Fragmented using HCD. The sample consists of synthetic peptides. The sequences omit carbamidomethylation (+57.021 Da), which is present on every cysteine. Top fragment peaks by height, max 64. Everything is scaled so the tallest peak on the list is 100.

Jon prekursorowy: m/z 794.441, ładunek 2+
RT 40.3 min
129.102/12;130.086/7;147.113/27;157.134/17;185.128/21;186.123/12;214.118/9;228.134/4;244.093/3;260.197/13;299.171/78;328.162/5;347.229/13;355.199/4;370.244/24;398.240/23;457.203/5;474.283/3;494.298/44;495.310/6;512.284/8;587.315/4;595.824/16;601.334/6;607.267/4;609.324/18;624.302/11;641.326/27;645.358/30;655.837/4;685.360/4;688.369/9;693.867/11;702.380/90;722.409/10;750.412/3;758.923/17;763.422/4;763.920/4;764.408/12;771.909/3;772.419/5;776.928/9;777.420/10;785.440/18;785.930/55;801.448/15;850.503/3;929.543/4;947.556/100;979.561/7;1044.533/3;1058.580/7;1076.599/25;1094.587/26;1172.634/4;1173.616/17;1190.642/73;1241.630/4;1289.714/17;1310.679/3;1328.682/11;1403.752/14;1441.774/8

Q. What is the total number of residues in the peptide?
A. It contains 14 residues.

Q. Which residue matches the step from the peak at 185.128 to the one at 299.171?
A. Subtraction gives 114.043, which matches the residue mass of asparagine (N) (114.043).

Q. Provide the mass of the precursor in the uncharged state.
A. 1586.867 Da, from (m/z − 1.00728) × 2.

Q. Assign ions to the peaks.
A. 947.556 = y8 | 702.380 = y12(2+) | 299.171 = b3 | 1190.642 = y10 | 785.930 = p-17(2+) | 494.298 = y4 | 645.358 = y11(2+) | 641.326 = b6 | 147.113 = y1 | 1094.587 = b10 | 1076.599 = y9 | 370.244 = a4 | 398.240 = b4 | 185.128 = b2 | 609.324 = y5 | 785.440 = p-18(2+) | 758.923 = y13(2+) | 1173.616 = y10-17 | 157.134 = a2 | 1289.714 = y11 | 595.824 = y10(2+) | 1403.752 = y12 | 260.197 = y2 | 347.229 = y3 | 186.123 = int NV-28 | 129.102 = y1-18 | 624.302 = b6-17 | 693.867 = y12-17(2+) | 1328.682 = b12 | 722.409 = y6 | 214.118 = int NV | 688.369 = int PKIDFS | 1441.774 = b13 | 512.284 = b5 | 979.561 = b9 | 130.086 = y1-17 | 1058.580 = y9-18 | 601.334 = int PKIDF | 328.162 = int NVN | 457.203 = int NVNE | 228.134 = int LN | 587.315 = y10-17(2+) | 355.199 = int EPK | 655.837 = b12-18(2+) | 1172.634 = y10-18 | 929.543 = y8-18 | 244.093 = int NE | 850.503 = y7 | 750.412 = y13-17(2+) | 1310.679 = b12-18 | 474.283 = y8(2+)

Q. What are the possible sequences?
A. ALNVNEPKIDFSLK
Estimated probability: 0.99

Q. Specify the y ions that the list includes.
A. y1, y2, y3, y4, y5, y6, y7, y8, y9, y10, y11, y12 and y13.

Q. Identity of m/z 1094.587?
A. The peak at m/z 1094.587 is b10: the first 10 residues (ALNVNEPKID), charge 1+.

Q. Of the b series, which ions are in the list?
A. b2, b3, b4, b5, b6, b9, b10, b12 and b13.

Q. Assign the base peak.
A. The ion y8 gives the peak at m/z 947.556; it corresponds to the last 8 residues (PKIDFSLK), charge 1+.